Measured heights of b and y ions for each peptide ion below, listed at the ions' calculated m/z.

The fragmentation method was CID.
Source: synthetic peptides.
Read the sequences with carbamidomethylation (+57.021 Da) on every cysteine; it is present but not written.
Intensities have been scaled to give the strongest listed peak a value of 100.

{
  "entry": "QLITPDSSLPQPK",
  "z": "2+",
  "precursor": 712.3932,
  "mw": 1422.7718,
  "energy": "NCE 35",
  "peaks": [[242.15, 6, "b(2)"], [244.17, 6, "y(2)"], [355.23, 14, "b(3)"], [456.28, 9, "b(4)"], [469.28, 21, "y(4)"], [484.76, 22, "y(9)(2+)"], [535.28, 21, "y(10)(2+)"], [582.36, 6, "y(5)"], [591.82, 2, "y(11)(2+)"], [648.36, 2, "y(12)(2+)"], [668.36, 2, "b(6)"], [669.39, 5, "y(6)"], [756.43, 7, "y(7)"], [871.45, 3, "y(8)"], [955.51, 4, "b(9)"], [968.50, 100, "y(9)"], [1069.55, 39, "y(10)"], [1180.62, 4, "b(11)"], [1182.64, 20, "y(11)"]]
}

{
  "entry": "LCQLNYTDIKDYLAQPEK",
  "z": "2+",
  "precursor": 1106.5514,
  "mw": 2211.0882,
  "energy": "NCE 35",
  "peaks": [[373.21, 76, "y(3)"], [402.18, 18, "b(3)"], [501.27, 10, "y(4)"], [515.26, 11, "b(4)"], [572.30, 28, "y(5)"], [602.83, 1, "y(10)(2+)"], [629.31, 8, "b(5)"], [682.83, 1, "b(11)(2+)"], [685.39, 20, "y(6)"], [710.87, 1, "y(12)(2+)"], [764.36, 5, "b(12)(2+)"], [792.37, 25, "b(6)"], [820.90, 1, "b(13)(2+)"], [848.45, 65, "y(7)"], [849.42, 46, "y(14)(2+)"], [856.42, 2, "b(14)(2+)"], [893.42, 9, "b(7)"], [905.96, 23, "y(15)(2+)"], [920.45, 9, "b(15)(2+)"], [963.48, 55, "y(8)"], [968.98, 2, "b(16)(2+)"], [969.99, 33, "y(16)(2+)"], [1008.45, 30, "b(8)"], [1033.50, 6, "b(17)(2+)"], [1050.01, 17, "y(17)(2+)"], [1091.57, 58, "y(9)"], [1121.53, 22, "b(9)"], [1204.66, 100, "y(10)"], [1249.62, 5, "b(10)"], [1319.68, 50, "y(11)"], [1364.65, 40, "b(11)"], [1420.73, 83, "y(12)"], [1527.71, 15, "b(12)"], [1583.80, 43, "y(13)"], [1640.80, 16, "b(13)"], [1697.84, 43, "y(14)"], [1711.84, 16, "b(14)"], [1810.92, 12, "y(15)"], [1839.89, 67, "b(15)"], [1938.98, 3, "y(16)"]]
}

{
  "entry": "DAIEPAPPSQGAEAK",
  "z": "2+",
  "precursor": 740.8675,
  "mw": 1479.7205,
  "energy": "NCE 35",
  "peaks": [[300.16, 8, "b(3)"], [429.20, 21, "b(4)"], [442.73, 25, "y(9)(2+)"], [475.25, 3, "y(5)"], [478.25, 2, "y(10)(2+)"], [526.77, 39, "y(11)(2+)"], [591.29, 27, "y(12)(2+)"], [597.29, 21, "b(6)"], [603.31, 2, "y(6)"], [647.84, 6, "y(13)(2+)"], [683.35, 2, "y(14)(2+)"], [690.34, 2, "y(7)"], [694.34, 1, "b(7)"], [787.39, 2, "y(8)"], [884.45, 48, "y(9)"], [955.48, 5, "y(10)"], [1006.48, 2, "b(10)"], [1052.54, 100, "y(11)"], [1134.54, 2, "b(12)"], [1181.58, 8, "y(12)"], [1263.59, 1, "b(13)"], [1334.62, 3, "b(14)"]]
}

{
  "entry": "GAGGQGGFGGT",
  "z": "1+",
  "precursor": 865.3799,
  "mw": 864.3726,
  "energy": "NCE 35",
  "peaks": [[371.17, 5, "b(5)"], [381.18, 4, "y(4)"], [428.19, 10, "b(6)"], [438.20, 5, "y(5)"], [485.21, 12, "b(7)"], [495.22, 28, "y(6)"], [623.28, 15, "y(7)"], [632.28, 57, "b(8)"], [680.30, 28, "y(8)"], [689.30, 27, "b(9)"], [737.32, 100, "y(9)"], [746.32, 70, "b(10)"], [808.36, 5, "y(10)"]]
}

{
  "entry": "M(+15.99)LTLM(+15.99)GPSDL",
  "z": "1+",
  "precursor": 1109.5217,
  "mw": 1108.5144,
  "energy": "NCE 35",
  "peaks": [[362.17, 1, "b(3)"], [431.21, 9, "y(4)"], [475.26, 1, "b(4)"], [488.24, 15, "y(5)"], [622.29, 29, "b(5)"], [635.27, 55, "y(6)"], [679.32, 16, "b(6)"], [748.35, 40, "y(7)"], [776.37, 2, "b(7)"], [849.40, 43, "y(8)"], [863.40, 10, "b(8)"], [978.43, 100, "b(9)"]]
}

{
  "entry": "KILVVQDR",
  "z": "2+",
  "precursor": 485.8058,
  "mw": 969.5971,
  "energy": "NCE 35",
  "peaks": [[175.12, 6, "y(1)"], [242.19, 7, "b(2)"], [290.15, 2, "y(2)"], [355.27, 6, "b(3)"], [418.20, 9, "y(3)"], [421.76, 1, "y(7)(2+)"], [454.34, 12, "b(4)"], [517.27, 30, "y(4)"], [553.41, 4, "b(5)"], [616.34, 33, "y(5)"], [729.43, 100, "y(6)"], [796.49, 9, "b(7)"], [842.51, 58, "y(7)"]]
}

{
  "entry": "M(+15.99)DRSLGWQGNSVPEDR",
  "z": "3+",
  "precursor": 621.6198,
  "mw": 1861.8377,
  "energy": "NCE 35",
  "peaks": [[258.62, 7, "y(4)(2+)"], [263.07, 1, "b(2)"], [290.15, 3, "y(2)"], [310.15, 2, "b(5)(2+)"], [351.67, 2, "y(6)(2+)"], [408.70, 1, "y(7)(2+)"], [419.19, 5, "y(3)"], [431.70, 11, "b(7)(2+)"], [437.21, 3, "y(8)(2+)"], [495.73, 37, "b(8)(2+)"], [501.24, 9, "y(9)(2+)"], [506.20, 6, "b(4)"], [516.24, 100, "y(4)"], [524.24, 10, "b(9)(2+)"], [581.26, 28, "b(10)(2+)"], [594.28, 13, "y(10)(2+)"], [615.31, 49, "y(5)"], [674.31, 56, "b(12)(2+)"], [676.31, 6, "b(6)"], [679.33, 3, "y(12)(2+)"], [702.34, 16, "y(6)"], [722.84, 4, "y(13)(2+)"], [787.36, 4, "b(14)(2+)"], [800.89, 5, "y(14)(2+)"], [816.38, 6, "y(7)"], [844.87, 6, "b(15)(2+)"], [858.41, 11, "y(15)(2+)"], [862.39, 11, "b(7)"], [873.41, 22, "y(8)"], [990.45, 6, "b(8)"], [1001.46, 5, "y(9)"], [1047.47, 4, "b(9)"], [1248.54, 1, "b(11)"], [1347.61, 4, "b(12)"]]
}

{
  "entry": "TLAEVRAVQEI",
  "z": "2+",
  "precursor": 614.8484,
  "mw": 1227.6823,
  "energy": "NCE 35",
  "peaks": [[215.14, 9, "b(2)"], [261.14, 9, "y(2)"], [286.18, 4, "b(3)"], [371.22, 28, "b(7)(2+)"], [389.20, 31, "y(3)"], [415.22, 6, "b(4)"], [484.78, 22, "b(9)(2+)"], [488.27, 7, "y(4)"], [507.78, 10, "y(9)(2+)"], [514.29, 10, "b(5)"], [549.30, 100, "b(10)(2+)"], [559.31, 10, "y(5)"], [564.32, 4, "y(10)(2+)"], [670.39, 13, "b(6)"], [715.41, 20, "y(6)"], [741.43, 10, "b(7)"], [814.48, 14, "y(7)"], [840.49, 77, "b(8)"], [943.52, 9, "y(8)"], [968.55, 55, "b(9)"], [1014.56, 36, "y(9)"], [1097.59, 7, "b(10)"]]
}

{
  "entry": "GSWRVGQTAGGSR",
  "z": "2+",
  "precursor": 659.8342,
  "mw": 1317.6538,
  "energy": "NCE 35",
  "peaks": [[262.15, 3, "y(2)"], [274.64, 3, "y(6)(2+)"], [319.17, 1, "y(3)"], [331.14, 1, "b(3)"], [376.19, 10, "y(4)"], [386.20, 2, "b(7)(2+)"], [416.72, 2, "y(9)(2+)"], [436.72, 1, "b(8)(2+)"], [447.23, 15, "y(5)"], [472.24, 2, "b(9)(2+)"], [487.24, 32, "b(4)"], [494.77, 9, "y(10)(2+)"], [500.75, 3, "b(10)(2+)"], [529.26, 2, "b(11)(2+)"], [548.28, 28, "y(6)"], [572.78, 3, "b(12)(2+)"], [586.31, 12, "b(5)"], [587.81, 17, "y(11)(2+)"], [631.32, 8, "y(12)(2+)"], [643.33, 20, "b(6)"], [676.34, 7, "y(7)"], [733.36, 100, "y(8)"], [771.39, 21, "b(7)"], [832.43, 82, "y(9)"], [872.44, 9, "b(8)"], [943.47, 26, "b(9)"], [1000.50, 12, "b(10)"], [1057.52, 15, "b(11)"], [1144.55, 18, "b(12)"]]
}

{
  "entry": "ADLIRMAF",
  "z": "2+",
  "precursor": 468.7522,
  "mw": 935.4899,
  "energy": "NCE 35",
  "peaks": [[166.09, 42, "y(1)"], [187.07, 9, "b(2)"], [237.12, 7, "y(2)"], [262.64, 8, "y(4)(2+)"], [300.16, 24, "b(3)"], [319.18, 10, "y(5)(2+)"], [350.69, 3, "b(6)(2+)"], [368.16, 11, "y(3)"], [375.72, 45, "y(6)(2+)"], [386.21, 43, "b(7)(2+)"], [413.24, 17, "b(4)"], [433.23, 3, "y(7)(2+)"], [524.26, 56, "y(4)"], [569.34, 13, "b(5)"], [637.35, 45, "y(5)"], [700.38, 14, "b(6)"], [750.43, 30, "y(6)"], [771.42, 100, "b(7)"], [865.46, 2, "y(7)"]]
}

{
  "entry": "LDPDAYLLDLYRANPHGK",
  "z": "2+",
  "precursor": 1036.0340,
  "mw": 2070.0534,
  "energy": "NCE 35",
  "peaks": [[438.25, 2, "y(4)"], [675.30, 3, "b(6)"], [779.43, 4, "y(7)"], [780.42, 2, "y(13)(2+)"], [788.38, 5, "b(7)"], [815.94, 17, "y(14)(2+)"], [817.41, 3, "b(14)(2+)"], [901.47, 3, "b(8)"], [921.98, 100, "y(16)(2+)"], [934.47, 4, "b(16)(2+)"], [942.49, 5, "y(8)"], [962.98, 4, "b(17)(2+)"], [979.49, 2, "y(17)(2+)"], [1016.49, 4, "b(9)"], [1055.57, 11, "y(9)"], [1170.60, 7, "y(10)"], [1283.69, 5, "y(11)"], [1292.64, 2, "b(11)"], [1396.77, 3, "y(12)"], [1448.74, 1, "b(12)"], [1519.78, 2, "b(13)"], [1633.82, 10, "b(14)"]]
}

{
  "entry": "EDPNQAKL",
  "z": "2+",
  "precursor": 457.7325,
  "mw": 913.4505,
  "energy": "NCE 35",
  "peaks": [[132.10, 5, "y(1)"], [245.08, 11, "b(2)"], [260.20, 44, "y(2)"], [331.23, 70, "y(3)"], [335.70, 100, "y(6)(2+)"], [342.13, 1, "b(3)"], [392.19, 11, "b(7)(2+)"], [393.21, 9, "y(7)(2+)"], [573.34, 4, "y(5)"], [584.23, 3, "b(5)"], [655.27, 7, "b(6)"], [670.39, 35, "y(6)"], [783.36, 5, "b(7)"]]
}

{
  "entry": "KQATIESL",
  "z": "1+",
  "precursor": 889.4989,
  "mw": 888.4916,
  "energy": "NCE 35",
  "peaks": [[257.16, 3, "b(2)"], [328.20, 8, "b(3)"], [348.18, 3, "y(3)"], [429.25, 8, "b(4)"], [461.26, 2, "y(4)"], [542.33, 63, "b(5)"], [562.31, 3, "y(5)"], [633.35, 10, "y(6)"], [671.37, 100, "b(6)"], [758.40, 97, "b(7)"], [761.40, 27, "y(7)"]]
}

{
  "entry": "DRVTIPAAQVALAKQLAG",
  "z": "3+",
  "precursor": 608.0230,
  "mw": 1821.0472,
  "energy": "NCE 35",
  "peaks": [[476.76, 3, "b(9)(2+)"], [516.31, 9, "y(5)"], [526.30, 14, "b(10)(2+)"], [561.82, 14, "b(11)(2+)"], [570.84, 6, "y(12)(2+)"], [585.34, 6, "b(5)"], [587.35, 11, "y(6)"], [618.36, 3, "b(12)(2+)"], [653.88, 6, "b(13)(2+)"], [700.44, 6, "y(7)"], [717.92, 9, "b(14)(2+)"], [771.47, 9, "y(8)"], [781.95, 66, "b(15)(2+)"], [838.50, 100, "b(16)(2+)"]]
}